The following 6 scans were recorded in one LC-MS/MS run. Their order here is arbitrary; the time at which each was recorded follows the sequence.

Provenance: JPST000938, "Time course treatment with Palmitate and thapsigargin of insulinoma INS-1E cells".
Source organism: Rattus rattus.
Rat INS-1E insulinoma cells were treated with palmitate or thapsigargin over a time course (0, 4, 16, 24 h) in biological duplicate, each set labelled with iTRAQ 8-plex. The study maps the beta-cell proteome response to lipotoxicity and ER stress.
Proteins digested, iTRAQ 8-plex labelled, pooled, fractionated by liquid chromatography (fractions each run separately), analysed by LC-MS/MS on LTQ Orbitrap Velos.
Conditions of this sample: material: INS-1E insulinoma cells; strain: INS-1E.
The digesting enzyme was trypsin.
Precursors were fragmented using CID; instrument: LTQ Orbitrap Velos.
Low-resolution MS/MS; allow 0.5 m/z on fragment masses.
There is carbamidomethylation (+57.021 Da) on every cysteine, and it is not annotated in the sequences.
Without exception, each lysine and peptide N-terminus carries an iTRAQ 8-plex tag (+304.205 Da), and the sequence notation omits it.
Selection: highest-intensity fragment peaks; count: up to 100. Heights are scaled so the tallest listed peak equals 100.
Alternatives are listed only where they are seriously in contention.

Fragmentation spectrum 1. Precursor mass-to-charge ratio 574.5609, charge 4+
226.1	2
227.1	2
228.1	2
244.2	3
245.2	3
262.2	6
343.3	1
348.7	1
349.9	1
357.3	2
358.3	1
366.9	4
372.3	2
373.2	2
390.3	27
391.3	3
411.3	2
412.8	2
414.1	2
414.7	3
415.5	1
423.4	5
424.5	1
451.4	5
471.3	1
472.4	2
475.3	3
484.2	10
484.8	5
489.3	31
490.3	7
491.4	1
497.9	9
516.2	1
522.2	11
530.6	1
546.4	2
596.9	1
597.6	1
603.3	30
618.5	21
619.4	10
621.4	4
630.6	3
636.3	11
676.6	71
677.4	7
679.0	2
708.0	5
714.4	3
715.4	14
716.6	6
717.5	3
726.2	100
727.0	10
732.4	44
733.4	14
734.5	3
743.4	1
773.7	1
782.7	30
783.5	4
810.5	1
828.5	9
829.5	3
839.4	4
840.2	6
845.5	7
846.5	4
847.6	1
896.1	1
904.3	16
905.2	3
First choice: RGEVTFLEDVLNEVQSR
Estimated confidence: high
Other possibilities: none
Ions assigned: 262.2 y2, 390.3 y3, 489.3 y4, 732.4 y6, 845.5 y7, 497.9 b6(2+), 676.6 b9(2+), 726.2 b10(2+), 782.7 b11(2+), 839.4 b12(2+), 904.3 b13(2+), 244.2 y2-18, 372.3 y3-18, 714.4 y6-18, 715.4 y6-17, 828.5 y7-17, 391.3 y3+i, 716.6 y6-17+i, 733.4 y6+i, 846.5 y7+i
RT: 83.2 min

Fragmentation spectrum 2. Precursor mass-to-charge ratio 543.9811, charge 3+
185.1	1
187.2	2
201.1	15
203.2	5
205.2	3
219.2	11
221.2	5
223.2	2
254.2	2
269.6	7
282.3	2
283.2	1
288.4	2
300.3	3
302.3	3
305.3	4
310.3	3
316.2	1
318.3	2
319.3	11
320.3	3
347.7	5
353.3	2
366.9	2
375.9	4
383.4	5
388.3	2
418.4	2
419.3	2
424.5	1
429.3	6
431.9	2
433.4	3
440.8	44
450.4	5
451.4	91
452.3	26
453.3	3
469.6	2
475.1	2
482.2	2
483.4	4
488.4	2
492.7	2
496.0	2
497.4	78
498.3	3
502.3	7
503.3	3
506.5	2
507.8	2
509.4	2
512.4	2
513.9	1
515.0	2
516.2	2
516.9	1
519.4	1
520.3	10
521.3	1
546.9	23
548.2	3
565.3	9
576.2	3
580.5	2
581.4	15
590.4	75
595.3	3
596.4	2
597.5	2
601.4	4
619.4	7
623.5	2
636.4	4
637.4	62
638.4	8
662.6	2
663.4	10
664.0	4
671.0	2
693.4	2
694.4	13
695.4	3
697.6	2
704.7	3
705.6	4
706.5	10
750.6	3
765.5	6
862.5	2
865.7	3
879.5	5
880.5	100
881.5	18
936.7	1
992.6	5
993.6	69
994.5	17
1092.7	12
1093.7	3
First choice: M[Oxidation]LEADLVSK
Estimated confidence: high
Other possibilities: none
Ions assigned: 451.4 y1, 637.4 y3, 319.3 y3(2+), 750.6 y4, 375.9 y4(2+), 865.7 y5, 565.3 b2, 694.4 b3, 765.5 b4, 383.4 b4(2+), 880.5 b5, 440.8 b5(2+), 993.6 b6, 497.4 b6(2+), 1092.7 b7, 546.9 b7(2+), 520.3 y2-18, 619.4 y3-18, 521.3 y2-18+i, 638.4 y3+i, 695.4 b3+i, 881.5 b5+i, 994.5 b6+i, 1093.7 b7+i
RT: 56.3 min

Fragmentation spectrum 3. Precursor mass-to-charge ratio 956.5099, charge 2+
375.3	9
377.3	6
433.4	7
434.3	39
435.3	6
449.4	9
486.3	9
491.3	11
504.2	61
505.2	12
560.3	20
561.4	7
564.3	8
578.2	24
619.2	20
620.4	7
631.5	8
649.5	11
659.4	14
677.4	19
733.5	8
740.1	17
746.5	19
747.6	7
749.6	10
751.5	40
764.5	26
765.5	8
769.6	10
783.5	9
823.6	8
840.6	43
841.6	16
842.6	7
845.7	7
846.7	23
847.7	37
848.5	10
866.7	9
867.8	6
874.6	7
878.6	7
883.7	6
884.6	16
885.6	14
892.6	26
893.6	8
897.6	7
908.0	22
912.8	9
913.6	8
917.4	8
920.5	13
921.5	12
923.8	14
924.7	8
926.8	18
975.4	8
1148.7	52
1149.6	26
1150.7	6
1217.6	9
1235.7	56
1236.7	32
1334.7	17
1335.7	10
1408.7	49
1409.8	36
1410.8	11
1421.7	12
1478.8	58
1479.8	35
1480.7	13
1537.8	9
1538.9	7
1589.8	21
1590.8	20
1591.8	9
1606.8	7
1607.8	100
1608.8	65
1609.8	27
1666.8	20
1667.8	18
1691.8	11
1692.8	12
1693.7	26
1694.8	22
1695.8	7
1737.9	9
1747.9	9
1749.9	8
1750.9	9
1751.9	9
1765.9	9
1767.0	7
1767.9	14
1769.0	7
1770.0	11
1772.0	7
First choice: EGSVSPKDEEAR
Estimated confidence: high
Other possibilities: none
Ions assigned: 375.3 y3, 504.2 y4, 619.2 y5, 1148.7 y7, 1235.7 y8, 1334.7 y9, 1421.7 y10, 1478.8 y11, 740.1 y11(2+), 434.3 b1, 491.3 b2, 578.2 b3, 677.4 b4, 764.5 b5, 1408.7 b8, 1537.8 b9, 769.6 b9(2+), 1666.8 b10, 1737.9 b11, 486.3 y4-18, 560.3 b3-18, 659.4 b4-18, 746.5 b5-18, 649.5 a4, 435.3 b1+i, 505.2 y4+i, 561.4 b3-18+i, 747.6 b5-18+i, 765.5 b5+i, 1149.6 y7+i, 1236.7 y8+i, 1335.7 y9+i, 1409.8 b8+i, 1479.8 y11+i, 1538.9 b9+i, 1667.8 b10+i
RT: 14.5 min

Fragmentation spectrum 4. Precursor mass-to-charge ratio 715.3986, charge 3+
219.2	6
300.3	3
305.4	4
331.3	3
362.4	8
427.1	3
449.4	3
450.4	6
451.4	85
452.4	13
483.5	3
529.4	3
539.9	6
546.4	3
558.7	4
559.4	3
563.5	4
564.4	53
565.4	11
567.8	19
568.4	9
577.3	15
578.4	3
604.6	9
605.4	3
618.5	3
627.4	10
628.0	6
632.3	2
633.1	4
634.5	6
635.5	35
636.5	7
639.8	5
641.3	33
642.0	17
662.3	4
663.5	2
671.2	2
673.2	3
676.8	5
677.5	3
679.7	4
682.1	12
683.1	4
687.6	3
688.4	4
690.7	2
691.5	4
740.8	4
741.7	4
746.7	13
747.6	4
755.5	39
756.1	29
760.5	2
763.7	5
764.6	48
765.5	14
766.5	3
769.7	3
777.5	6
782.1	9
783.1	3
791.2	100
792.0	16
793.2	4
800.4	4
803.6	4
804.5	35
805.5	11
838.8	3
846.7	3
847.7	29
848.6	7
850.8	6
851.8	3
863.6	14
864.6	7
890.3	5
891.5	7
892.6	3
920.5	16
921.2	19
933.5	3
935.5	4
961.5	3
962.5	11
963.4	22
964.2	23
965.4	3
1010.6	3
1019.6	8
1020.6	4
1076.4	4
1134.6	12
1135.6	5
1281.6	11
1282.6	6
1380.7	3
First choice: GSQGGLSQDFVEALK
Estimated confidence: high
Other possibilities: none
Ions assigned: 451.4 y1, 564.4 y2, 635.5 y3, 764.6 y4, 863.6 y5, 1010.6 y6, 563.5 y7(2+), 627.4 y8(2+), 756.1 y11(2+), 362.4 b1, 449.4 b2, 577.3 b3, 634.5 b4, 691.5 b5, 804.5 b6, 891.5 b7, 1019.6 b8, 1134.6 b9, 567.8 b9(2+), 1281.6 b10, 641.3 b10(2+), 1380.7 b11, 755.5 b12(2+), 791.2 b13(2+), 847.7 b14(2+), 682.1 b11-18(2+), 782.1 b13-18(2+), 746.7 b12-18(2+) or y4-18, 452.4 y1+i, 565.4 y2+i, 578.4 b3+i, 636.5 y3+i, 765.5 y4+i, 805.5 b6+i, 864.6 y5+i, 892.6 b7+i, 1020.6 b8+i, 1135.6 b9+i, 1282.6 b10+i
RT: 68.8 min

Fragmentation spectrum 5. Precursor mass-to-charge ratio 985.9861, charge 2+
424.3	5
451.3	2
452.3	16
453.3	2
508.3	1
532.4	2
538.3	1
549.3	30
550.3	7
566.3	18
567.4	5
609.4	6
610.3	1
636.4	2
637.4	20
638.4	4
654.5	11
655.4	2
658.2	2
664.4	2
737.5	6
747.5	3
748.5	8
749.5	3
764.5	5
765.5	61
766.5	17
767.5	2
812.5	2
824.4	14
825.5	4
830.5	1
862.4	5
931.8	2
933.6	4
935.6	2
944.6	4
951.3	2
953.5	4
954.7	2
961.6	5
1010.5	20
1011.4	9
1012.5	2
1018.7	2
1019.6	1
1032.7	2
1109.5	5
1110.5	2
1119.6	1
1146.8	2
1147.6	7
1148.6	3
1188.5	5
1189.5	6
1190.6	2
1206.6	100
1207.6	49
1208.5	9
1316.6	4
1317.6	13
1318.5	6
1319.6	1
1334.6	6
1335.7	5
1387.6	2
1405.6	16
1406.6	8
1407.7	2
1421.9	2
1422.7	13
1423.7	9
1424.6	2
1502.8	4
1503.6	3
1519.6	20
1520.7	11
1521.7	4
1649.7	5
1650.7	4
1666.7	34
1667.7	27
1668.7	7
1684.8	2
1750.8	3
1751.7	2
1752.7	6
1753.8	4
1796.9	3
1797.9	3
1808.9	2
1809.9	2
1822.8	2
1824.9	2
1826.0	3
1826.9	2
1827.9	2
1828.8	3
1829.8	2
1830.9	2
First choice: FNAQPVGECDFNIR
Estimated confidence: high
Other possibilities: none
Ions assigned: 549.3 y4, 664.4 y5, 824.4 y6, 953.5 y7, 1010.5 y8, 1109.5 y9, 1206.6 y10, 1334.6 y11, 1519.6 y13, 452.3 b1, 566.3 b2, 637.4 b3, 765.5 b4, 862.4 b5, 961.6 b6, 1147.6 b8, 1422.7 b10, 1796.9 b13, 532.4 y4-17, 1188.5 y10-18, 1189.5 y10-17, 1316.6 y11-18, 1317.6 y11-17, 1502.8 y13-17, 747.5 b4-18, 748.5 b4-17, 944.6 b6-17, 424.3 a1, 609.4 a3, 737.5 a4, 933.6 a6, 1405.6 y12 or b10-17, 453.3 b1+i, 550.3 y4+i, 567.4 b2+i, 638.4 b3+i, 749.5 b4-17+i, 766.5 b4+i, 825.5 y6+i, 954.7 y7+i, 1011.4 y8+i, 1110.5 y9+i, 1148.6 b8+i, 1190.6 y10-17+i, 1207.6 y10+i, 1318.5 y11-17+i, 1335.7 y11+i, 1423.7 b10+i, 1503.6 y13-17+i, 1520.7 y13+i, 1797.9 b13+i
RT: 63.1 min

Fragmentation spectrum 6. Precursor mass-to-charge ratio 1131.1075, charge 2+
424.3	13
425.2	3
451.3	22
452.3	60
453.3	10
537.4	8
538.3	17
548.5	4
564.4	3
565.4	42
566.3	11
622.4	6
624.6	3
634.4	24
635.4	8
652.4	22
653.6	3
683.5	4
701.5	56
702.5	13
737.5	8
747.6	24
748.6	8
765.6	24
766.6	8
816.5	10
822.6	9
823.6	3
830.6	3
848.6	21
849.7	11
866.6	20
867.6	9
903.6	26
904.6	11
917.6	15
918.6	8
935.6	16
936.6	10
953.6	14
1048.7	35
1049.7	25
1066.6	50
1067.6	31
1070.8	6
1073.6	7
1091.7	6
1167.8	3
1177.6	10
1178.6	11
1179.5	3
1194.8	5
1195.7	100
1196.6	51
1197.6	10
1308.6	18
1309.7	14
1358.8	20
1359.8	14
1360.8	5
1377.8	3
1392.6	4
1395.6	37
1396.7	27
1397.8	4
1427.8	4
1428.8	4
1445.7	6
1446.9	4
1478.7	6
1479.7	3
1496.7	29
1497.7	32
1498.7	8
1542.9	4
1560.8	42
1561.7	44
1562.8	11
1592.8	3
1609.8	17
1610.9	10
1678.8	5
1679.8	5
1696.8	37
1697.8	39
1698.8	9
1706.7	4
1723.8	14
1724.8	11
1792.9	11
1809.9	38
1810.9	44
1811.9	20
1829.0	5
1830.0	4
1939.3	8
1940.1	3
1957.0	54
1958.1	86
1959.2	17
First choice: FISLTSLEYSDYSK
Estimated confidence: high
Other possibilities: none
Ions assigned: 451.3 y1, 538.3 y2, 701.5 y3, 816.5 y4, 903.6 y5, 1308.6 y8, 1395.6 y9, 1496.7 y10, 1609.8 y11, 1696.8 y12, 1809.9 y13, 452.3 b1, 565.4 b2, 652.4 b3, 765.6 b4, 866.6 b5, 953.6 b6, 1358.8 b9, 1445.7 b10, 1560.8 b11, 1723.8 b12, 683.5 y3-18, 1377.8 y9-18, 1478.7 y10-18, 1592.8 y11-17, 1678.8 y12-18, 634.4 b3-18, 747.6 b4-18, 848.6 b5-18, 935.6 b6-18, 1048.7 b7-18, 1427.8 b10-18, 1428.8 b10-17, 1542.9 b11-18, 424.3 a1, 537.4 a2, 737.5 a4, 1167.8 a8, 1066.6 b7 or y6, 1177.6 y7-18 or b8-18, 1178.6 y7-17 or b8-17, 1195.7 y7 or b8, 1792.9 b13-18 or y13-17, 453.3 b1+i, 566.3 b2+i, 635.4 b3-18+i, 653.6 b3+i, 702.5 y3+i, 748.6 b4-18+i, 766.6 b4+i, 849.7 b5-18+i, 867.6 b5+i, 904.6 y5+i, 936.6 b6-18+i, 1049.7 b7-18+i, 1309.7 y8+i, 1359.8 b9+i, 1396.7 y9+i, 1446.9 b10+i, 1497.7 y10+i, 1561.7 b11+i, 1610.9 y11+i, 1697.8 y12+i, 1724.8 b12+i
RT: 77.1 min